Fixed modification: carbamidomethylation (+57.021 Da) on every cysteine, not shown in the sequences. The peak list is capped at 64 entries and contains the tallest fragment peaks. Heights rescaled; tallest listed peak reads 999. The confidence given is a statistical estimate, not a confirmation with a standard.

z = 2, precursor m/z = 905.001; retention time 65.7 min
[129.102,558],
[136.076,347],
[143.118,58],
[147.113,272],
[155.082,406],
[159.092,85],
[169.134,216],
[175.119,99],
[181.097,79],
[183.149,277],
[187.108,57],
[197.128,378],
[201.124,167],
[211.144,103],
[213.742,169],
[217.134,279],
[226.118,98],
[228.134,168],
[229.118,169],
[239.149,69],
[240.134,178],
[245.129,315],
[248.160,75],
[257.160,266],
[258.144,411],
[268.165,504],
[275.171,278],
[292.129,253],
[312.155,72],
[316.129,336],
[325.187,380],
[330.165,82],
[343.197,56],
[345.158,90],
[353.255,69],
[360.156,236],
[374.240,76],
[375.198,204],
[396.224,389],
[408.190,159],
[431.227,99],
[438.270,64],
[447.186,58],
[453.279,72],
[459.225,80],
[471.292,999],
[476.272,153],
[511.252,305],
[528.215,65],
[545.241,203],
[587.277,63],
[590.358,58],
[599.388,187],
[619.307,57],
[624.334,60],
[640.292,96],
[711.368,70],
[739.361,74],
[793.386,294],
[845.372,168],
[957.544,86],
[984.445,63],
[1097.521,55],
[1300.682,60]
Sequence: LPGLQDEVMNIKPVQK - confident
Monoisotopic mass: 1807.9866 Da
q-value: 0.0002
Protein match: Small ribosomal subunit protein uS5 (RPS2, P25443)
Residues: 73-88
Residues whose order the peaks leave open: L1-P2, L4-Q5, E7-N10
Fragment ions:
129.102  y1-H2O
147.113  y1
183.149  a2
211.144  b2
257.160  y2-H2O
258.144  y2-NH3
268.165  b3
275.171  y2
325.187  internal PVQ
345.158  internal VMN
360.156  internal EVM
374.240  y3
396.224  internal PGLQ
453.279  y4-H2O
471.292  y4
511.252  internal PGLQD
599.388  y5
624.334  b6
640.292  internal PGLQDE
1097.521  b10
1300.682  y11

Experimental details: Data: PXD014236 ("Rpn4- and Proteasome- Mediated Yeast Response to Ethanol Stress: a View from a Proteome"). The sample was prepared from Saccharomyces cerevisiae. Sample conditions: medium: YPD. The protein sample was treated with trypsin for digestion. Acquisition instrument: Q Exactive HF.